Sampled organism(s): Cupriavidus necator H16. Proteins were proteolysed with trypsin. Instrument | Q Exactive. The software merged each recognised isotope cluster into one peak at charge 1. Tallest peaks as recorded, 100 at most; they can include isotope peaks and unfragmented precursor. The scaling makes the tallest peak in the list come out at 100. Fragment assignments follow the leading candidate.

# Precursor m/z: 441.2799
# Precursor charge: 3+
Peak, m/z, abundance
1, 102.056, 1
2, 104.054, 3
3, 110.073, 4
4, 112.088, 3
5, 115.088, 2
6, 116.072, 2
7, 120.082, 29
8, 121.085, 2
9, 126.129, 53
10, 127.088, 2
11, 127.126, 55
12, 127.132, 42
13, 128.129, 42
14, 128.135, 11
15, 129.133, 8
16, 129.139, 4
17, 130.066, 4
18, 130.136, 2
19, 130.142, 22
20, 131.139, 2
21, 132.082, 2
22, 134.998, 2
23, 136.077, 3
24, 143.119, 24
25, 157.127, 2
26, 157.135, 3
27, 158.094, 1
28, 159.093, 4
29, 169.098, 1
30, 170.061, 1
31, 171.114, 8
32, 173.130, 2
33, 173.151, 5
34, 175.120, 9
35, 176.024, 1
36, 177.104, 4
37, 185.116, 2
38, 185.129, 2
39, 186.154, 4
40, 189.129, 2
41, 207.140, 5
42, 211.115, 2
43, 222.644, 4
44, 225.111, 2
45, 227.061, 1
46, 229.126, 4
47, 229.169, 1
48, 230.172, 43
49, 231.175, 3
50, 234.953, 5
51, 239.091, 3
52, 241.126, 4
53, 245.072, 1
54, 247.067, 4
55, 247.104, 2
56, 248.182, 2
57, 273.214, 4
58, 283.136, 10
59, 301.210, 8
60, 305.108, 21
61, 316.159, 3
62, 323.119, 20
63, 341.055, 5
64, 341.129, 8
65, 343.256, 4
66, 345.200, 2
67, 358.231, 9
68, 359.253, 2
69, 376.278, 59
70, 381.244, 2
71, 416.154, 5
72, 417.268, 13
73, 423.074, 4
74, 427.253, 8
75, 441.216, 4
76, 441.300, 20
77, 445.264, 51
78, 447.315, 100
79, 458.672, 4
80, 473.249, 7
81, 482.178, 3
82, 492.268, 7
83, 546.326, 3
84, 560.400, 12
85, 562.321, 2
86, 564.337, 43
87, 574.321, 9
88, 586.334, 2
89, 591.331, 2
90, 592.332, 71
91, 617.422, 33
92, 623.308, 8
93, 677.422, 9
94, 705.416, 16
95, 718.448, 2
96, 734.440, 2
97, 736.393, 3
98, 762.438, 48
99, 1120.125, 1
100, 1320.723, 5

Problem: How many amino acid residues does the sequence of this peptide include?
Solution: Peptide length = 9 residues.

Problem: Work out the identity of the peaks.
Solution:
m/z 120.082: imm. F
m/z 121.085: imm. F 13C
m/z 126.129: tag reporter
m/z 127.126: tag reporter
m/z 127.132: tag reporter
m/z 128.129: tag reporter
m/z 128.135: tag reporter
m/z 129.133: tag reporter
m/z 129.139: tag reporter
m/z 130.136: tag reporter
m/z 130.142: tag reporter
m/z 131.139: tag reporter
m/z 143.119: int. LG-CO
m/z 157.135: int. LA-CO
m/z 171.114: int. LG
m/z 185.129: int. LA
m/z 230.172: cleaved tag
m/z 231.175: cleaved tag 13C
m/z 273.214: a1
m/z 301.210: b1
m/z 358.231: b2
m/z 359.253: y1-NH3
m/z 376.278: y1
m/z 417.268: a3
m/z 427.253: b3-H2O
m/z 445.264: b3
m/z 447.315: y2
m/z 560.400: y3
m/z 564.337: a4
m/z 574.321: b4-H2O
m/z 592.332: b4
m/z 617.422: y4
m/z 677.422: a5
m/z 705.416: b5
m/z 734.440: a6
m/z 762.438: b6

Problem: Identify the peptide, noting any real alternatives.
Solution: (tmt)-AGSFLGLAK(tmt) - 0.99

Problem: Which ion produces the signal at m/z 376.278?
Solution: The peak at m/z 376.278 belongs to y1, i.e. the last residue (K), charge 1+.

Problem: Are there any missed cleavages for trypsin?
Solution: No site was missed.